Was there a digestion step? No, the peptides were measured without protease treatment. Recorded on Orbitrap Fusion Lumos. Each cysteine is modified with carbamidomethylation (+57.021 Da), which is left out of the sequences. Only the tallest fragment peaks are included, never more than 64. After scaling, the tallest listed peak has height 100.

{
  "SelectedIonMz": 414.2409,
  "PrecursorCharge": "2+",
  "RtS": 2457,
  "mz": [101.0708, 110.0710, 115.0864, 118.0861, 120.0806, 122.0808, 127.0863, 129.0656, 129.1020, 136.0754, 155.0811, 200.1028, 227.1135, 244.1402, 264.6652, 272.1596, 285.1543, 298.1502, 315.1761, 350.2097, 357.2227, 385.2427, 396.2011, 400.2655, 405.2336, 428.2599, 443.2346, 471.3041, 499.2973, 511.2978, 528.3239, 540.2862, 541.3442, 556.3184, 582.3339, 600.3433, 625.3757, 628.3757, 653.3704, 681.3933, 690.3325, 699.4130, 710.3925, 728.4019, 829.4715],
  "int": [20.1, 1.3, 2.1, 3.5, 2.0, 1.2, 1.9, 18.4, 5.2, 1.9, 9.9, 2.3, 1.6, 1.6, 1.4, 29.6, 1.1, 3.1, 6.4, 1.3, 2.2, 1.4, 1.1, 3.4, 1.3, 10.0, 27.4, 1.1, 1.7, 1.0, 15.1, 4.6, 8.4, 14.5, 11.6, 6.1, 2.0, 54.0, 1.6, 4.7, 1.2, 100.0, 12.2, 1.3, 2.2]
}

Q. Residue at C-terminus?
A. V (valine).

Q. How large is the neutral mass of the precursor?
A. A neutral mass of 826.467 Da follows from (m/z − 1.00728) × 2.

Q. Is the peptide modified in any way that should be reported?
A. No, there is none to report.

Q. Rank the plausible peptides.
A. GAASRIPGV
Posterior probability: 99%

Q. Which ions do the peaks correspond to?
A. 101.0708 = a2, 118.0861 = y1, 127.0863 = PG-CO internal, 129.0656 = b2, 155.0811 = PG internal, 200.1028 = b3, 244.1402 = SR internal, 272.1596 = y3, 315.1761 = ASR internal, 350.2097 = y7^2+, 357.2227 = SRI internal, 385.2427 = y4, 405.2336 = p-H2O^2+, 428.2599 = ASRI internal, 443.2346 = b5, 528.3239 = a6, 541.3442 = y5, 556.3184 = b6, 625.3757 = a7, 628.3757 = y6, 653.3704 = b7, 699.4130 = y7, 710.3925 = b8